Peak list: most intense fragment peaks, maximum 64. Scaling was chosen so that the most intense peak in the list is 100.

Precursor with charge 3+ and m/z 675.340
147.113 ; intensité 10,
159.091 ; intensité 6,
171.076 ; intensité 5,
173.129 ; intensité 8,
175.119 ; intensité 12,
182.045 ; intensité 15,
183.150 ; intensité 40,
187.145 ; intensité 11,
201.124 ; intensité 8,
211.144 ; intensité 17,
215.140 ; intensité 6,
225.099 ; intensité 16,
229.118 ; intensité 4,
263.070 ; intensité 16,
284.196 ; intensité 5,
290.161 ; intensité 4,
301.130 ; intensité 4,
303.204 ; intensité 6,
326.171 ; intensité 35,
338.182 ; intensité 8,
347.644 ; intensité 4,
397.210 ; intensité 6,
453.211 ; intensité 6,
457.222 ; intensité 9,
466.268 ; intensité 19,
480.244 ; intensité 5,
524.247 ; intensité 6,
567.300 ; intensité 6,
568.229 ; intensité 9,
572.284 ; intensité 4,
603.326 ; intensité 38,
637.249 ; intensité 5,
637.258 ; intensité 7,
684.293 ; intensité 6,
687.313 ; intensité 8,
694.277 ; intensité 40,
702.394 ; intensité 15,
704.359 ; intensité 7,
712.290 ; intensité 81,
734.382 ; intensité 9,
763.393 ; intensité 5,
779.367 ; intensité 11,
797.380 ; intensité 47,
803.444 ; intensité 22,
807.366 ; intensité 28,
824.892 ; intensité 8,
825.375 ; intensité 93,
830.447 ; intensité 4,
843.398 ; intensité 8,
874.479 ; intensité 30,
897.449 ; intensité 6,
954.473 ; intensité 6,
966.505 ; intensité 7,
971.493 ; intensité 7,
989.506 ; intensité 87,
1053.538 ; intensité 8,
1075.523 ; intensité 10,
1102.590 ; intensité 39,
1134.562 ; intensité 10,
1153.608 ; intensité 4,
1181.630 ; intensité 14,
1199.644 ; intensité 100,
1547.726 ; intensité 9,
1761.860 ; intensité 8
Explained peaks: 147.113 [y1] | 173.129 [int. SI-CO] | 183.150 [int. LP-CO] | 201.124 [int. SI] | 211.144 [int. LP] | 225.099 [b2] | 229.118 [int. ID] | 301.130 [int. HY] | 303.204 [y3] | 326.171 [int. PLD] | 338.182 [b3] | 347.644 [b7-H2O 2+] | 397.210 [int. PLDA] | 453.211 [b4] | 457.222 [int. VHYG] | 466.268 [y4] | 603.326 [y5] | 637.258 [b6-H2O] | 684.293 [a7] | 694.277 [b7-H2O] | 702.394 [y6] | 712.290 [b7] | 797.380 [a8] | 803.444 [y7] | 807.366 [b8-H2O] | 825.375 [b8] | 874.479 [y8] | 971.493 [y9-H2O] | 989.506 [y9] | 1102.590 [y10] | 1181.630 [y11-H2O] | 1199.644 [y11]
Interpretation: HSIDDSGLPLDATVHYGVK [0.99]
Mods: none | Elemental formula: C89H138N24O30 | Calculated mass: 2023.0011 Da | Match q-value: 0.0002 | Protein match: Neutral metalloproteinase (prtS, A0ABY3Z6J2) | Location: 111-129 | Taxon: Streptomyces rimosus | Measured neutral mass: 2022.998 Da | Order not fixed by the main ion series: H1-S2, D5-G7, G17-V18

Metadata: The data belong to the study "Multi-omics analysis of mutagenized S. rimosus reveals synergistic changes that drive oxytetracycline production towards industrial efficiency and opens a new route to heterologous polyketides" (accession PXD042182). Source organism: Streptomyces rimosus subsp. rimosus. Recorded for this sample: material: cells. Digestion: trypsin. What were the spectra measured on? Q Exactive HF. Where isotope peaks gave a fragment's charge, it was converted to its singly charged m/z.